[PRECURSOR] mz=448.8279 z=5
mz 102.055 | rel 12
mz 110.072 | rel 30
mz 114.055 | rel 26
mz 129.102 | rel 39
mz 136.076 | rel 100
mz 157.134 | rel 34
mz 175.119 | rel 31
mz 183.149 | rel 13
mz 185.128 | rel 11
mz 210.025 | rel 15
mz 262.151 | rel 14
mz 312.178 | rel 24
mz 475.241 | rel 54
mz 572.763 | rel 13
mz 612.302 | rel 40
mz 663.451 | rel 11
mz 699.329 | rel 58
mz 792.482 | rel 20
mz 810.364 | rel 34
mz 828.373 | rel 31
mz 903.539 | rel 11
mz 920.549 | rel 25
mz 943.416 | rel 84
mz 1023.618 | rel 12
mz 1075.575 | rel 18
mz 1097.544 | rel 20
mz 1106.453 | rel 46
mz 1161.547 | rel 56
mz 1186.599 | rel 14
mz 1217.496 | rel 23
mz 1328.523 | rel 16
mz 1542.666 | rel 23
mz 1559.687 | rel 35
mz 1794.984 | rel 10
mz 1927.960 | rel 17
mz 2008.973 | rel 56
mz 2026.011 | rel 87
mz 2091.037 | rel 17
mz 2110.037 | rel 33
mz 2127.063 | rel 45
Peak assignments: 175.119 y1, 312.178 y2, 475.241 y3, 612.302 y4, 699.329 y5, 828.373 y6, 1106.453 y8, 1559.687 y12, 2026.011 y16, 2127.063 y17, 114.055 b1, 810.364 y6-H2O, 1217.496 y9-NH3, 1542.666 y12-NH3, 2008.973 y16-NH3, 2110.037 y17-NH3, 663.451 int. PLKKPV, 102.055 imm. E, 110.072 imm. H, 136.076 imm. Y
First choice: [Acetyl]-ATPLKKPVEQYDESHYHR
Chance of being right: 99%
Modifications: acetylation on the N-terminus | Error: +0.4 ppm | Protein's organism: Acanthamoeba castellanii | Observed mass: 2239.103 Da | Stretches of unproven order: P3-K6, P7-Q10, Y11-D12

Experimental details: Species: Acanthamoeba castellanii str. Neff. Sample details: strain: Neff; material: purified mature cyst walls. Proteolysis was carried out with trypsin.